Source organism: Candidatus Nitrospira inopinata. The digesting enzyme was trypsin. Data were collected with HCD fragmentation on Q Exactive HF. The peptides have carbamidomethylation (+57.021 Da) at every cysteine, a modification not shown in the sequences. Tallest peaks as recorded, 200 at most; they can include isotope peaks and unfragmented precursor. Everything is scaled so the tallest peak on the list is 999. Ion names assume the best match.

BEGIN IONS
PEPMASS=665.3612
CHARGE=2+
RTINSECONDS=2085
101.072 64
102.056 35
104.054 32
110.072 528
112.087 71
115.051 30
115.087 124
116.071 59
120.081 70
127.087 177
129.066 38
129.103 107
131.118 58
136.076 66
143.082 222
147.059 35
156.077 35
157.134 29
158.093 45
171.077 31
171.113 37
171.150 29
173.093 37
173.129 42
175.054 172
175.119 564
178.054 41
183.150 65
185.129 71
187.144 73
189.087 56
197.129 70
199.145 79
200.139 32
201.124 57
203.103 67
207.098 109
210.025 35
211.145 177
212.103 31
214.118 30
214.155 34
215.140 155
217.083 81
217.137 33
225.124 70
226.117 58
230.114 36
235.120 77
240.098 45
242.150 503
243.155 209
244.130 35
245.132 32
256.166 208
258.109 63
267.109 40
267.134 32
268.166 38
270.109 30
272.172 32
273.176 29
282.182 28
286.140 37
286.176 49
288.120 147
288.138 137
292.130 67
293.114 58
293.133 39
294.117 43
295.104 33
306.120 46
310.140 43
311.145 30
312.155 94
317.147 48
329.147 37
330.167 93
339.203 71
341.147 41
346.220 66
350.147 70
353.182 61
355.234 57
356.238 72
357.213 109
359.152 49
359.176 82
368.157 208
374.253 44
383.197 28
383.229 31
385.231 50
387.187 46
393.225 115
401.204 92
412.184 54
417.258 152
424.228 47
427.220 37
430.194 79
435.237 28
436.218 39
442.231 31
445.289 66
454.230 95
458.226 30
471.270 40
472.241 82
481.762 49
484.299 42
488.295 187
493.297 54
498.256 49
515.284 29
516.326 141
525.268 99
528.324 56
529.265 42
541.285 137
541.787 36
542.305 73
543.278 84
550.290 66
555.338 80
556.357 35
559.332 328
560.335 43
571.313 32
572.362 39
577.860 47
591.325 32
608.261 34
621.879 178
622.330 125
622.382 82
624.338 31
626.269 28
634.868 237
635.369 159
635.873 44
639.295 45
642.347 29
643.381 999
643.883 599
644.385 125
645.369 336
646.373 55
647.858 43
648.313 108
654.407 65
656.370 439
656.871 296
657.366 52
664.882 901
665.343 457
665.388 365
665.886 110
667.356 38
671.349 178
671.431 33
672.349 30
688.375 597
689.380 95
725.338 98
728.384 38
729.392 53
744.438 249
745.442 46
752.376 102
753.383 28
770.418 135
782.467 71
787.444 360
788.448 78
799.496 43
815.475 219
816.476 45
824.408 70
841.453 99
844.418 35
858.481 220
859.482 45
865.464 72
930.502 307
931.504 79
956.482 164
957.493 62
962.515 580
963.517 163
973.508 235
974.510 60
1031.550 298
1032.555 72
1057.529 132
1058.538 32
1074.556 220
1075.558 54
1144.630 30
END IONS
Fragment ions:
ion	m/z
y6	688.375
y1	175.119
y7	787.444
y5	559.332
y9	973.508
b2	143.082
y8	858.481
y10	1074.556
b3	256.166
y4	488.295
y6-NH3	671.349
y9-NH3	956.482
y3	417.258
int(TDA)	288.120
y7-NH3	770.418
y10-NH3	1057.529
a2	115.087
b4	357.213
y8-NH3	841.453
b6-H2O	525.268
b5-H2O	454.230
y6 M+1	689.380
int(LTD-H2O)	312.155
int(LTD)	330.167
int(ALTD)	401.204
b6	543.278
b5	472.241
y7 M+1	788.448
y5-NH3	542.305
b4-H2O	339.203
imm(R-NH3)	112.087
y2	346.220
y9-NH3 M+1	957.493
y9 M+1	974.510
y10 M+1	1075.558
int(ALT)	286.176
int(TDAV)	387.187
y1-NH3	158.093
y8 M+1	859.482
y5 M+1	560.335
y10-NH3++	529.265
y4-NH3	471.270
int(ALT-H2O)	268.166
int(DAV)	286.140
imm(E)	102.056
y10-NH3 M+1	1058.538
b7-H2O	624.338
int(AAA)	214.118
y6-NH3 M+1	672.349
int(TDA-H2O)	270.109
a6	515.284
b7	642.347
What it could be:
#1 AALTDAVEAAAK(+43.01)R 90%
Modifications: carbamylation on K12
Formula: C55H96N18O20
Calculated monoisotopic mass: 1328.7048 Da
Precursor error: +2.3 ppm
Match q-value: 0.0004
Measured neutral mass: 1328.708 Da